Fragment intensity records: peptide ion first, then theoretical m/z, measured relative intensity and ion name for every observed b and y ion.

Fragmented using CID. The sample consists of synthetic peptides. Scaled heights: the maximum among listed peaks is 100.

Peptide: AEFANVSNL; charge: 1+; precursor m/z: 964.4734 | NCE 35
333.177	5	y3
348.155	3	b3
419.193	2	b4
432.245	8	y4
533.235	10	b5
546.288	8	y5
617.325	16	y6
632.304	100	b6
719.336	27	b7
764.394	23	y7
833.379	40	b8
893.436	2	y8

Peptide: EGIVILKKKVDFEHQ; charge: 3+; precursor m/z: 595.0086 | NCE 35
187.071	3	b2
284.135	6	y2
300.155	5	b3
399.224	4	b4
413.178	1	y3
451.722	14	y7++
505.342	13	b9++
512.308	3	b5
515.769	11	y8++
554.876	5	b10++
560.246	16	y4
579.817	14	y9++
612.390	11	b11++
625.392	3	b6
636.359	24	y10++
675.273	15	y5
685.924	3	b12++
692.901	32	y11++
742.435	81	y12++
750.445	9	b13++
774.342	23	y6
798.977	5	y13++
818.975	100	b14++
827.488	10	y14++
881.582	3	b8
902.437	5	y7
1030.532	3	y8

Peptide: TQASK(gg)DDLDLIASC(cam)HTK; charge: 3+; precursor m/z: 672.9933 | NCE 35
230.114	15	b2
248.160	4	y2
273.129	1	y4++
301.151	7	b3
316.645	1	y5++
352.163	4	y6++
373.177	3	b6++
385.219	14	y3
388.183	9	b4
408.705	7	y7++
430.691	4	b7++
465.247	9	y8++
487.233	3	b8++
522.761	6	y9++
544.746	7	b9++
545.250	12	y4
579.303	13	y10++
601.288	29	b10++
630.321	10	b5
632.282	31	y5
636.816	12	y11++
657.830	11	b11++
693.349	3	b12++
694.330	7	y12++
703.319	65	y6
736.865	4	b13++
745.348	3	b6
815.399	12	y13++
816.403	27	y7
858.915	52	y14++
860.374	15	b7
885.410	47	b15++
894.433	100	y15++
929.487	6	y8
935.934	14	b16++
958.463	4	y16++
973.458	5	b8
1044.514	2	y9
1088.485	8	b9
1157.598	2	y10
1201.570	7	b10

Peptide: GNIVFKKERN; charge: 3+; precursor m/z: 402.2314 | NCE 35
172.072	13	b2
273.653	2	y4++
285.156	6	b3
289.162	1	y2
337.701	4	y5++
384.224	5	b4
394.245	4	b7++
411.235	17	y6++
418.204	5	y3
458.766	2	b8++
460.769	100	y7++
517.311	45	y8++
531.293	2	b5
546.299	8	y4
574.333	1	y9++

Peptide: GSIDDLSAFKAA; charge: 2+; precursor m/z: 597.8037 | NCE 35
258.145	2	b3
289.187	21	y3
354.208	1	y7++
373.172	5	b4
411.721	2	y8++
436.255	17	y4
469.235	7	y9++
488.199	10	b5
507.293	18	y5
517.761	10	b10++
525.777	14	y10++
553.280	45	b11++
569.293	100	y11++
601.283	7	b6
688.315	14	b7
707.409	11	y7
759.352	18	b8
822.436	11	y8
906.420	34	b9
937.463	13	y9
1034.515	50	b10
1050.547	2	y10
1105.552	3	b11

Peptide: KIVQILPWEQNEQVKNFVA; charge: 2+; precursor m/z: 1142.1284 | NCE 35
341.255	2	b3
469.313	2	b4
554.332	4	b9++
578.330	12	y5
582.397	13	b5
588.804	2	y10++
677.398	10	y6
695.481	57	b6
792.534	3	b7
794.891	2	y13++
803.933	2	b13++
805.457	4	y7
851.433	1	y14++
853.467	5	b14++
917.515	4	b15++
934.499	4	y8
972.005	3	y16++
974.536	18	b16++
978.614	10	b8
1021.539	3	y17++
1048.542	58	y9
1097.605	100	b18++
1107.656	18	b9
1176.601	4	y10
1235.715	8	b10
1305.643	7	y11
1349.758	6	b11
1478.800	9	b12
1491.723	2	y12
1588.775	90	y13
1606.859	7	b13
1701.859	19	y14
1705.927	19	b14
1814.944	4	y15
1834.022	3	b15
1943.002	1	y16

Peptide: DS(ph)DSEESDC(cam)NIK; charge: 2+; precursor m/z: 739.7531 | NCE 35
260.197	3	y2
283.033	2	b2
368.668	6	y6++
374.240	9	y3
398.060	3	b3
433.190	1	y7++
485.092	4	b4
497.711	2	y8++
534.270	43	y4
598.740	2	y10++
614.134	11	b5
649.297	27	y5
682.240	100	y11++
830.209	3	b7
865.372	55	y7
945.236	9	b8
994.415	19	y8
1081.447	15	y9
1105.266	3	b9
1196.474	4	y10
1219.309	1	b10
1332.393	10	b11